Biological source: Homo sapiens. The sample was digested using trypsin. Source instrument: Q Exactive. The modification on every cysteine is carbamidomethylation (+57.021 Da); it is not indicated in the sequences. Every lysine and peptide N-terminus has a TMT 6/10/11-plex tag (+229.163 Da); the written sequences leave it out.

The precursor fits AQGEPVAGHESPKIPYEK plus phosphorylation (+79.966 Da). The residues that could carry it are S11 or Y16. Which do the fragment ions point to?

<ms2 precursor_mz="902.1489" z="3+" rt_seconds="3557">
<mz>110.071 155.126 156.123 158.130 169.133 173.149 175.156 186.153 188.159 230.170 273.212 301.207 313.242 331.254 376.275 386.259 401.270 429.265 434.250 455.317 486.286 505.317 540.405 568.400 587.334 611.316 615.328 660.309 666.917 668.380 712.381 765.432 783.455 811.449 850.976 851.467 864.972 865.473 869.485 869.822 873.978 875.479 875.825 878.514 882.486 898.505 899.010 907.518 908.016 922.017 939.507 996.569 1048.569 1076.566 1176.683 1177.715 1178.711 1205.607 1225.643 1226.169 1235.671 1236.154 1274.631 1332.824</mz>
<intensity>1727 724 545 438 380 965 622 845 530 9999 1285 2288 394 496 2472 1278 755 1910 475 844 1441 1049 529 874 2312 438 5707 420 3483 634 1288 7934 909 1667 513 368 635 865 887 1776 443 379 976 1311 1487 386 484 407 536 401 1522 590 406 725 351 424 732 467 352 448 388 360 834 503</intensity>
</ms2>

Placement on S11 fits y7++ at 666.917, y4+ at 765.432 and y5+ at 878.514; placement on Y16 does not. Answer: S11 (AQGEPVAGHES(ph)PKIPYEK).

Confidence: 99%
Explained peaks:
y1+	376.28
y2+	505.32
y3+	668.38
y4+	765.43
y5+	878.51
y7+	1332.82
y7++	666.92
b1+	301.21
b2+	429.27
b3+	486.29
b4+	615.33
b5+	712.38
b6+	811.45
b7+	882.49
b8+	939.51
b9+	1076.57
b10+	1205.61
y12-H3PO4++	898.51
y14-H3PO4++	996.57
b11-H3PO4+	1274.63
b13-H3PO4++	864.97
a1+	273.21
a2+	401.27
a4+	587.33
a6+	783.46
a9+	1048.57
precursor-H3PO4+++	869.49
int PK	455.32
int PKI	568.40
imm(H)	110.07
cleaved tag	230.17
b13-H3PO4++ 13C	865.47
precursor-H3PO4+++ 13C	869.82
y12-H3PO4++ 13C	899.01